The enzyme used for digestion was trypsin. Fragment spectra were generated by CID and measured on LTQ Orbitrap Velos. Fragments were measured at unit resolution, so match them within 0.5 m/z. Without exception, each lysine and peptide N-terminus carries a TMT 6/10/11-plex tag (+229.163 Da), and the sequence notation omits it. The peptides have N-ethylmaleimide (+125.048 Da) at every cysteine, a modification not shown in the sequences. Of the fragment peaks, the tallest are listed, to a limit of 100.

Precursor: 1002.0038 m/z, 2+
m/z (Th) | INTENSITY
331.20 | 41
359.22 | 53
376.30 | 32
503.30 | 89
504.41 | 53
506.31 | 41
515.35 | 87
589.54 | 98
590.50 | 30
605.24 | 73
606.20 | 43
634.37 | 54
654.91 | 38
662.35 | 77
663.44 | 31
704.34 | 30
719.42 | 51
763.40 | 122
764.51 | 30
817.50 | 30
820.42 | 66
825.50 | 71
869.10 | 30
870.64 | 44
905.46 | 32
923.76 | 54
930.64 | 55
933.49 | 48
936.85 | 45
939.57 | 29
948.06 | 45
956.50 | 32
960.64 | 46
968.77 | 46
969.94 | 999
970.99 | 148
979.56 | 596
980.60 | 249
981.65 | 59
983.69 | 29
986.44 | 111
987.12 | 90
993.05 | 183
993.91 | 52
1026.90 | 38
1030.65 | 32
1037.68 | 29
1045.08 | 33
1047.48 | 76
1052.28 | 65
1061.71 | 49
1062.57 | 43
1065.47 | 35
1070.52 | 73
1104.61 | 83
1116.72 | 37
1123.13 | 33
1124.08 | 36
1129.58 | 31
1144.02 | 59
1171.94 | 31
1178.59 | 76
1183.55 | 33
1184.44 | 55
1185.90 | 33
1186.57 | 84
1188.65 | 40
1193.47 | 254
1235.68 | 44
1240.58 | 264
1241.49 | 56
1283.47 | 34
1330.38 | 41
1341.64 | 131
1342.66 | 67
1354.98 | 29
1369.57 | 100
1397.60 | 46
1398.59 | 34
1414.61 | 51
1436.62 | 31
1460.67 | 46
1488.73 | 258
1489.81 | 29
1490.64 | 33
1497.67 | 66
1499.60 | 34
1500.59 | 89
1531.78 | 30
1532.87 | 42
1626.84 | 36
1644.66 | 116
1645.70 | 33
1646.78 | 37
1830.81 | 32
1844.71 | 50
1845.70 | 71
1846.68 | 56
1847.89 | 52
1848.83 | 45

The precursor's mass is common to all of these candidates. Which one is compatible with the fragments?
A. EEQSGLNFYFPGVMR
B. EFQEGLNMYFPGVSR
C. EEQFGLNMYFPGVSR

Answer: B, EFQEGLNMYFPGVSR. Count of matched b and y ions: 4 for A, 20 for B and 16 for C.

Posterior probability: 0.99
Peak annotations:
331.20	a1
359.22	b1
506.31	b2
515.35	y5
634.37	b3
662.35	y6
663.44	y6 isotope
763.40	b4
764.51	b4 isotope
820.42	b5
825.50	y7
905.46	a6
933.49	b6
956.50	y8
993.05	precursor-H2O++
1047.48	b7
1070.52	y9
1178.59	b8
1183.55	y10
1240.58	y11
1241.49	y11 isotope
1341.64	b9
1342.66	b9 isotope
1369.57	y12
1460.67	a10
1488.73	b10
1489.81	b10 isotope
1497.67	y13
1626.84	y14-H2O
1644.66	y14
1645.70	y14 isotope